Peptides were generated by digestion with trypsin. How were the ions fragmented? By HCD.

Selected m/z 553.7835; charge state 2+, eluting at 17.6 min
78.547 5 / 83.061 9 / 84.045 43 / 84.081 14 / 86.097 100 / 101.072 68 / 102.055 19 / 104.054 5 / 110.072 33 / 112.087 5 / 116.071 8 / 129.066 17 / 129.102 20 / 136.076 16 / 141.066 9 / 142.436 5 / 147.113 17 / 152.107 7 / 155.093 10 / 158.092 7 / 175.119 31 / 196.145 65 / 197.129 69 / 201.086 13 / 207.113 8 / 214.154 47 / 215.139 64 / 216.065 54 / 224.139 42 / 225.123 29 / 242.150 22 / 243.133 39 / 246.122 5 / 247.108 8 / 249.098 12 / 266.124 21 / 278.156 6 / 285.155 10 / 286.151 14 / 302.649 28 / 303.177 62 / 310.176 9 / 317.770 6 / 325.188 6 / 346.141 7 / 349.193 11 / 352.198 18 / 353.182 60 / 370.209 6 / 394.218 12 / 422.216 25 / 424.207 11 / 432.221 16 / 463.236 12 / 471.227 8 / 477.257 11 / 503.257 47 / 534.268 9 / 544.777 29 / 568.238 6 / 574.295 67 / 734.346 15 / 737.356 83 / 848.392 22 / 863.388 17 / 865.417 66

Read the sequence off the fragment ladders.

The precursor at m/z 553.7835, charge 2+, has a neutral mass of 1105.552 Da.

y ions: C-terminus first, starting mass water plus a proton (19.018):
y1 175.119: +156.101 = R
y2 303.177: +128.058 = Q
y3 432.221: +129.044 = E
y4 503.257: +71.036 = A
y5 574.295: +71.038 = A
y6 737.356: +163.061 = Y
y7 865.417: +128.061 = Q
Intact peptide (MH+) less the final y ion: 241.14 = a gap consistent with L/I + Q

b ions read from the N-terminal end; the starting point is a proton (1.007):
b2 242.150: +241.143 = a gap consistent with L/I + Q
b3 370.209: +128.059 = Q

The steps fix (241.143 Da)QYAAEQR, where a mass stands for residues that they leave open.

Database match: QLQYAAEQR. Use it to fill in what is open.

QL weighs 241.143, for the gap of 241.143.
Total: 1105.552 Da calculated, 1105.552 Da from the precursor.

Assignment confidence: confident
Peaks accounted for: [(84.045, "imm(E-H2O)"), (86.097, "imm(L/I)"), (101.072, "a1"), (102.055, "imm(E)"), (112.087, "imm(R-NH3)"), (136.076, "imm(Y)"), (158.092, "y1-NH3"), (175.119, "y1"), (201.086, "int(AE)"), (214.154, "a2"), (224.139, "b2-H2O"), (225.123, "b2-NH3"), (242.150, "b2"), (286.151, "y2-NH3"), (303.177, "y2"), (352.198, "b3-H2O"), (353.182, "b3-NH3"), (370.209, "b3"), (424.207, "y7-H2O^2+"), (432.221, "y3"), (503.257, "y4"), (544.777, "p-H2O^2+"), (574.295, "y5"), (737.356, "y6"), (848.392, "y7-NH3"), (865.417, "y7")]
Likely co-fragmented peptide: LEEAEANAMK, 2+, precursor 553.26. Ions: y1 147.113, b2 243.133, y2 278.156, y3 349.193, y4 463.236, y5 534.268, y7 734.346, y8 863.388